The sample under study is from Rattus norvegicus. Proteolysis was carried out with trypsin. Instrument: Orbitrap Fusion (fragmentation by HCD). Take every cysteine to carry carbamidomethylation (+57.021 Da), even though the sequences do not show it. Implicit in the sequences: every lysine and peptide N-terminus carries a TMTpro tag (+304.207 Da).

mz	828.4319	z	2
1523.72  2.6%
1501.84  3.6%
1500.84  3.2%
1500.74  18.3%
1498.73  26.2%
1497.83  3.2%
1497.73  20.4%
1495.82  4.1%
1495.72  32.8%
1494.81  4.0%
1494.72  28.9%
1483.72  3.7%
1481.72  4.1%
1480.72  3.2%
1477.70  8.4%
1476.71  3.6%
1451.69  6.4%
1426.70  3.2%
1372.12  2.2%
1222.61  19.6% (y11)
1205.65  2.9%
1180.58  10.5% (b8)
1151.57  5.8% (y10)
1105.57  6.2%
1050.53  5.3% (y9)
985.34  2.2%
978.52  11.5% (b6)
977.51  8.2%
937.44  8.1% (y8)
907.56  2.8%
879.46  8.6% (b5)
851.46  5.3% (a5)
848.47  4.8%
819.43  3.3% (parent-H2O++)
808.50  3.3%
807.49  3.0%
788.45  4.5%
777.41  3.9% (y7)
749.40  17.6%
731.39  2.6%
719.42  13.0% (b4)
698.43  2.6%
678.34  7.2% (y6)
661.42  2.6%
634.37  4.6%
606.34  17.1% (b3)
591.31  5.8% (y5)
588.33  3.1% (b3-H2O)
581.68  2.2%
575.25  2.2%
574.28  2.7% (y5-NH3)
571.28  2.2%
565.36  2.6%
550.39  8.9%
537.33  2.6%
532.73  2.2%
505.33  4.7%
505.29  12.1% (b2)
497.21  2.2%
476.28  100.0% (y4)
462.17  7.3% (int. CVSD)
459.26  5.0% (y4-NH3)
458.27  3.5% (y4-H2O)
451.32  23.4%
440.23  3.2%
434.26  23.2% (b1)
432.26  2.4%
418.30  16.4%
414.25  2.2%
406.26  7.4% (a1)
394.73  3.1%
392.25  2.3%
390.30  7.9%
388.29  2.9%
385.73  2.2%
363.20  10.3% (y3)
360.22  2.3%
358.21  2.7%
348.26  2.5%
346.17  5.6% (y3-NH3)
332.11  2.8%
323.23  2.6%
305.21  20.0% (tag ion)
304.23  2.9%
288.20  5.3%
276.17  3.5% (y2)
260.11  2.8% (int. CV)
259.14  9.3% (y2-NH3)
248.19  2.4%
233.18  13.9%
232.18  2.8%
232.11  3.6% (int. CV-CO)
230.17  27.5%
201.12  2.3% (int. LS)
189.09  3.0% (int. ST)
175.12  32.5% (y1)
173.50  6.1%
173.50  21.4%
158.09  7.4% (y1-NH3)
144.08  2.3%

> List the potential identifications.
EATLCVSDLSTR
Certainty: almost certain, 99%
Competing matches: n/a
Likely also present: LSEDVEQVK/2 at m/z 827.98, with y1 at 451.32, b2 at 505.33, y2 at 550.39, b3 at 634.37, b4 at 749.40, y4 at 807.49, b5 at 848.47, b6 at 977.51, b7 at 1105.57